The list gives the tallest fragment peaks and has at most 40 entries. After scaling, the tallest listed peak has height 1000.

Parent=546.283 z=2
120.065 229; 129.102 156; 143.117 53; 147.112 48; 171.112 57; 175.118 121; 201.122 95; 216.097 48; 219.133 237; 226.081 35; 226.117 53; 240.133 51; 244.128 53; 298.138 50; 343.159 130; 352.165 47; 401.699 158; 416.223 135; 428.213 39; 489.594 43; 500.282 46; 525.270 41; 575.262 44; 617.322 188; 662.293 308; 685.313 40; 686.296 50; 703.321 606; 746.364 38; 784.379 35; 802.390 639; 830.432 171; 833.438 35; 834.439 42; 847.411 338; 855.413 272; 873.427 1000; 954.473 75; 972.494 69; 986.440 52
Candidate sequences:
1. DKETTQVAVT, almost certain, 99%
Molecular formula: C45H78N12O19 | Theoretical neutral mass: 1090.5506 Da | Share of listed intensity explained: 66% | Backbone bonds with an ion: 6 of 9 | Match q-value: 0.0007 | Order taken from the database: D1-K2, E3-T5
What each peak is: b8+ 873.427, b7+ 802.390, b6+ 703.321, b8-H2O+ 855.413, y2+ 219.133, y1+ 120.065, b7++ 401.699, b6-H2O++ 343.159, y2-H2O+ 201.122, b9+ 972.494, int. VA 171.112, b2+ 244.128, int. VA-CO 143.117, b2-H2O+ 226.117, b6-NH3+ 686.296, b6++ 352.165, b5+ 575.262, b6-H2O+ 685.313, b8-H2O++ 428.213, b7-H2O+ 784.379

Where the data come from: The sample under study is from Arabidopsis thaliana. The sample: strain: Col-0; extract: anti-YFP co-immunoprecipitate. Digestion was done with trypsin. These spectra were measured on Q Exactive. Fragments with a clear isotope pattern were recalculated as singly charged ions.